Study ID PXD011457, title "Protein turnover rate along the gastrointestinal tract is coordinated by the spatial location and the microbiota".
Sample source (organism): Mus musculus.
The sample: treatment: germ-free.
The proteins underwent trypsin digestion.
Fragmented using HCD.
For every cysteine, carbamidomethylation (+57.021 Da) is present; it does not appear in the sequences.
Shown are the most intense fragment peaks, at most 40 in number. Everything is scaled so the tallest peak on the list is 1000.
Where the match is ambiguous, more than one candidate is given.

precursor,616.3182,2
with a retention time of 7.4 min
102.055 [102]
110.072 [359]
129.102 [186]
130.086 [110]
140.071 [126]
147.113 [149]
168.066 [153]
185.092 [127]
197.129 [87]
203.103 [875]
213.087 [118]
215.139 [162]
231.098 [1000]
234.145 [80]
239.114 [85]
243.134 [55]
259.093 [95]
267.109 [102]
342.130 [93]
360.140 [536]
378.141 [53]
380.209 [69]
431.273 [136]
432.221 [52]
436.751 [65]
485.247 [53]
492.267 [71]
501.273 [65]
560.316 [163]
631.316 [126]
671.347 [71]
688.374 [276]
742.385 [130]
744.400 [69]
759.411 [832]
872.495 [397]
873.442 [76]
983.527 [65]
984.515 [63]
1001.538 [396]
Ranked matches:
1) TEEIAQERQK (confidence 99%)
PTMs: none; Molecular formula: C50H86N16O20; Calculated monoisotopic mass: 1230.6204 Da; Error: +1.2 ppm; Matched intensity: 81%; Backbone bonds with an ion: 7 of 9; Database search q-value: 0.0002; Source protein: Kinesin family member 13B (Kif13b, A0A286YCV9); Organism: Mus musculus; Order not shown by the fragments: T1-E2, R8-Q9
Peak assignments: 102.055: imm. E; 129.102: y1-H2O; 130.086: y1-NH3; 147.113: y1; 203.103: a2; 213.087: b2-H2O; 215.139: internal-EI-CO; 231.098: b2; 243.134: internal-EI; 259.093: internal-EE; 342.130: b3-H2O; 360.140: b3; 380.209: y6++; 431.273: y3; 436.751: y7++; 485.247: internal-AQER; 492.267: y8-H2O++; 501.273: y8++; 560.316: y4; 671.347: y5-NH3; 688.374: y5; 742.385: y6-NH3; 759.411: y6; 872.495: y7; 983.527: y8-H2O; 984.515: y8-NH3; 1001.538: y8